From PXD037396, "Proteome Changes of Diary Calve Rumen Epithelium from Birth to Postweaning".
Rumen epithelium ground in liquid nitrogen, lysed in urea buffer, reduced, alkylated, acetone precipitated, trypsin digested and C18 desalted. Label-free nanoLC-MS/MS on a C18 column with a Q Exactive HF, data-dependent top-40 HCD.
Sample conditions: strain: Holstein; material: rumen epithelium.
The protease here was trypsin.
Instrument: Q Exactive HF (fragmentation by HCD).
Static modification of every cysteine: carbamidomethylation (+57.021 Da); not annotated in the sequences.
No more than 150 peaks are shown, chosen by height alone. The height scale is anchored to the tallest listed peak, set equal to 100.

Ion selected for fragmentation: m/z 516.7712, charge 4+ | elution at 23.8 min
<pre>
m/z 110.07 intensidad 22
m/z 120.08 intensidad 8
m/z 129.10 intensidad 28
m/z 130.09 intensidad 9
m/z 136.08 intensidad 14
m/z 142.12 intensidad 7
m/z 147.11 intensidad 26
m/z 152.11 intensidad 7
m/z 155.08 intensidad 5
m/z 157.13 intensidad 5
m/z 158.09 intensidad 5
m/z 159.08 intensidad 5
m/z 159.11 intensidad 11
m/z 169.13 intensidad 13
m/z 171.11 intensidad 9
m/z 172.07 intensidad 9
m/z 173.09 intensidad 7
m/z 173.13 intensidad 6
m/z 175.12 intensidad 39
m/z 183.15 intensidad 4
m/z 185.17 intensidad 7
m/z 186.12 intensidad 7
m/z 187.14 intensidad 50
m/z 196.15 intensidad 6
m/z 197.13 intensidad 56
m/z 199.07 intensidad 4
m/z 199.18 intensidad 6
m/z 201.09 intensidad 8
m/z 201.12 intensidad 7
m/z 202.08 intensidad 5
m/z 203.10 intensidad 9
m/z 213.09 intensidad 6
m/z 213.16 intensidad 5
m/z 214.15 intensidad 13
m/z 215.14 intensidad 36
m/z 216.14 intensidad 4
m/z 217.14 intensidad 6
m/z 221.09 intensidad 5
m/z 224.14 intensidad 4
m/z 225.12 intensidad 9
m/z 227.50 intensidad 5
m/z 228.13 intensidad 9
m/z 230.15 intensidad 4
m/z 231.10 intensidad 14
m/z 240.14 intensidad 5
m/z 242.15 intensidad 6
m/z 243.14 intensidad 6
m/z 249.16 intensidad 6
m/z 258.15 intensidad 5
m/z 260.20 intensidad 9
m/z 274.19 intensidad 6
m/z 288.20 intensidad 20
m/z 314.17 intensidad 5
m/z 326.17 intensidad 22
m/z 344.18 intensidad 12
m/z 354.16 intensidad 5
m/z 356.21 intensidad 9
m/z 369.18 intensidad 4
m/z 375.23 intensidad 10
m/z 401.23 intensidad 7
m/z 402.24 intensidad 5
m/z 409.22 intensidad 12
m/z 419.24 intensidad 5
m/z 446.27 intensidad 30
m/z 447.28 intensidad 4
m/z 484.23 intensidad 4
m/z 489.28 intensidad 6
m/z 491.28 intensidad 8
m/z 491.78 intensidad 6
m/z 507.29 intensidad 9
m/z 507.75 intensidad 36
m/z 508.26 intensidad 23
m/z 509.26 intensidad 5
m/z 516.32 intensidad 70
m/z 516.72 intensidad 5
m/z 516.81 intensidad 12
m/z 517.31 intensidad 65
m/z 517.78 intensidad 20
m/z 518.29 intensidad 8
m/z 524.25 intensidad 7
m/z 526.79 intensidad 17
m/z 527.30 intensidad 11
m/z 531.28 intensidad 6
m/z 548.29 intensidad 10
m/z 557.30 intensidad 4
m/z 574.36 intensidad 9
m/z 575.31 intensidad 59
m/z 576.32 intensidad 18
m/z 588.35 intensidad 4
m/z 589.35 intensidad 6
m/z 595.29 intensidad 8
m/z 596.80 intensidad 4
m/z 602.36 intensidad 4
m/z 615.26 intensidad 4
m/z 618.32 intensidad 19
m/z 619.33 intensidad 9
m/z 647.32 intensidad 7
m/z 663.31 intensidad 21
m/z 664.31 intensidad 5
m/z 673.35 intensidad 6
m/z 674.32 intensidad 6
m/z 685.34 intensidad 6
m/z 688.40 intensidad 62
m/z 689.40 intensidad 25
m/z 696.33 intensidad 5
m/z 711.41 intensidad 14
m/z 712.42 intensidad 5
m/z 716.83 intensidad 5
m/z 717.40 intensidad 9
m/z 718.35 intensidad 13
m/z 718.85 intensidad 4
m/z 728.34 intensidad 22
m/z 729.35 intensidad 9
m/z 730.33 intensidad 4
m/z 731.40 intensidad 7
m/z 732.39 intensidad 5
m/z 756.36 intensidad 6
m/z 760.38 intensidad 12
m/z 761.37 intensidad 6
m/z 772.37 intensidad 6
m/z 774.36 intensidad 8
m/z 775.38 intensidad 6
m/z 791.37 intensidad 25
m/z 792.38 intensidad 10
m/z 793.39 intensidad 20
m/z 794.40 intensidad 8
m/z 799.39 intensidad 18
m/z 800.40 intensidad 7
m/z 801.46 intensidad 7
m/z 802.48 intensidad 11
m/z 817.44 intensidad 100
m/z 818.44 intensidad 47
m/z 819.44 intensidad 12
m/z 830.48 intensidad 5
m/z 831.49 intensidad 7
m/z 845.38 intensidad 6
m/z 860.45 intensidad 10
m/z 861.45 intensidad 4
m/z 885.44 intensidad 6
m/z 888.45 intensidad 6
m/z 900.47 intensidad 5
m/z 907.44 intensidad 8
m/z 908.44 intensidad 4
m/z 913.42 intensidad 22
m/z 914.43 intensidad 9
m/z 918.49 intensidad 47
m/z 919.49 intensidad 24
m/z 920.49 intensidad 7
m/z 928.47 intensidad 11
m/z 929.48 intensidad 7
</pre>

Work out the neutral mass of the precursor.
The calculation (m/z − 1.00728) × 4 returns 2063.056 Da.

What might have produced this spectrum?
IMRPDDANVAGNVHGGTVLK - 99%

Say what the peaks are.
129.10: y(1)-H2O; 147.11: y(1); 728.34: b(6); 913.42: b(8); 110.07: imm(H); 799.39: b(7); 526.79: y(11)++; 711.41: y(7); 527.30: y(11)++ iso1; 130.09: y(1)-NH3; 729.35: b(6) iso1; 260.20: y(2); 574.36: y(6); 356.21: y(7)++; 914.43: b(8) iso1; 491.28: y(10)++; 401.23: b(3); 217.14: a(2); 775.38: y(16)-NH3++; 491.78: y(10)++ iso1; 712.42: y(7) iso1
Likely co-fragmented peptide: LTELEATVR [z=2] - 175.12: y(1); 215.14: b(2); 274.19: y(2); 344.18: b(3); 375.23: y(3); 446.27: y(4); 575.31: y(5); 688.40: y(6); 817.44: y(7); 918.49: y(8)